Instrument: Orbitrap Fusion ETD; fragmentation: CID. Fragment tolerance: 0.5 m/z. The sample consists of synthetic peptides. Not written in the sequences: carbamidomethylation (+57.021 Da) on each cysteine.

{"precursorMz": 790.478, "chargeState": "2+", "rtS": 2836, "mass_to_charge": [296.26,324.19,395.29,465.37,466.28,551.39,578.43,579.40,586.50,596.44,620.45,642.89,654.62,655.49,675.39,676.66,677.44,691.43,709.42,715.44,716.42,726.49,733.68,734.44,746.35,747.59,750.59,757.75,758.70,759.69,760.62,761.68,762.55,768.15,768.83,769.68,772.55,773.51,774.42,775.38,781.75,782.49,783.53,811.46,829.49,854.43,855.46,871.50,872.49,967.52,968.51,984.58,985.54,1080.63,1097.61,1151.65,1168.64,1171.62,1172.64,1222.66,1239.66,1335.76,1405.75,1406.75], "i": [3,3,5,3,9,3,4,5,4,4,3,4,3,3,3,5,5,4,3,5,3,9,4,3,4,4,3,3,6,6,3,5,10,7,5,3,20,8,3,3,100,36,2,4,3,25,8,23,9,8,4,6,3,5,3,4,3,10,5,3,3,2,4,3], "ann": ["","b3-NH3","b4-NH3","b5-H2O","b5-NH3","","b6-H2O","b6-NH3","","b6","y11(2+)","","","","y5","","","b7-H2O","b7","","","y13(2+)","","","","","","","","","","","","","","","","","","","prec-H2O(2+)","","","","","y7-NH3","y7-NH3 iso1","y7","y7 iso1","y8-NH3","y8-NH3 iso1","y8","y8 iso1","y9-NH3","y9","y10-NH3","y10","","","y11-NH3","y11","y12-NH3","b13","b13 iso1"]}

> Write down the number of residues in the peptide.
14 residues long.

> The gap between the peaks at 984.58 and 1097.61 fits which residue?
A gap of 113.03 fits leucine or isoleucine (L/I), residue mass 113.08.

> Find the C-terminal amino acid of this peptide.
R = arginine.

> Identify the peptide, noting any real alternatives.
QVLAALLPVTGRWR
Match probability: 0.99

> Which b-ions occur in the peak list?
b6, b7 and b13.